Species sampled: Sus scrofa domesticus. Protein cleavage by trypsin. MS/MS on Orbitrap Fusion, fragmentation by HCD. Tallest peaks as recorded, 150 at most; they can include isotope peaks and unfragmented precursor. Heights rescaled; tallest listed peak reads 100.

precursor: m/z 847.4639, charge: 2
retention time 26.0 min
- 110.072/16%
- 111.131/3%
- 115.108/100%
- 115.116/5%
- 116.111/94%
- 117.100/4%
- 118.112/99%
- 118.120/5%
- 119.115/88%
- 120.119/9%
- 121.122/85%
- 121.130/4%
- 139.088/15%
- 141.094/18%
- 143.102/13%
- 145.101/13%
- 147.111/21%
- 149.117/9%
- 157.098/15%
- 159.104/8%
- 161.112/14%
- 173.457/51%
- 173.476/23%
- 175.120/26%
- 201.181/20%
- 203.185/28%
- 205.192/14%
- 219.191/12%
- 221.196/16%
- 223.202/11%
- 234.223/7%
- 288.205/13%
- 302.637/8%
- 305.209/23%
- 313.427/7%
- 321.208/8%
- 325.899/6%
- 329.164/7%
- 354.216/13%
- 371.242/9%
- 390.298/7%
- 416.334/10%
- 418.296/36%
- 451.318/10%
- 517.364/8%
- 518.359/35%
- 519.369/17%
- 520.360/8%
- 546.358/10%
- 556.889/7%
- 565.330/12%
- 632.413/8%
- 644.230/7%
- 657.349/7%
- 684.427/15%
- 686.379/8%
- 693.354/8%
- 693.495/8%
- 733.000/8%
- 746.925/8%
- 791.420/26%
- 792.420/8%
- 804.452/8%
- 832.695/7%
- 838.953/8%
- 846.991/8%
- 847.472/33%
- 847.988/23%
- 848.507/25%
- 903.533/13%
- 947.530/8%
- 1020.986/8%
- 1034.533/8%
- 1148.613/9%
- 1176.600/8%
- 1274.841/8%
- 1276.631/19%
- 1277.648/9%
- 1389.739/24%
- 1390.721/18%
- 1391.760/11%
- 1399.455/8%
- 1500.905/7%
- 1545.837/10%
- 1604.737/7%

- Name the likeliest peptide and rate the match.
  (+304.21)-LQNSGVPEGHPVR (99%)

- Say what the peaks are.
  115.108: reporter ion
118.112: reporter ion
116.111: reporter ion
119.115: reporter ion
121.122: reporter ion
418.296: b1
518.359: a2
847.472: p²⁺
791.420: y7
175.120: y1
1276.631: y12
110.072: imm(H)
903.533: b6
354.216: y3-NH3
565.330: y5
546.358: b2
120.119: reporter ion
371.242: y3
1034.533: y10
804.452: b5
632.413: a3
838.953: p-NH3²⁺
792.420: y7 M+1
390.298: a1
115.116: reporter ion
118.120: reporter ion

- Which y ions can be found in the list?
  y1, y3, y5, y7, y10 and y12.

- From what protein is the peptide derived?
  Myopalladin (MYPN, A0A8D0W447), residues 1178 to 1190; number of other genes with the same peptide: 1.

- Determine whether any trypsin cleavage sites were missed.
  No site was missed.

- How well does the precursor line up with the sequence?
  theoretical_mz=847.4680; error=-4.8 ppm.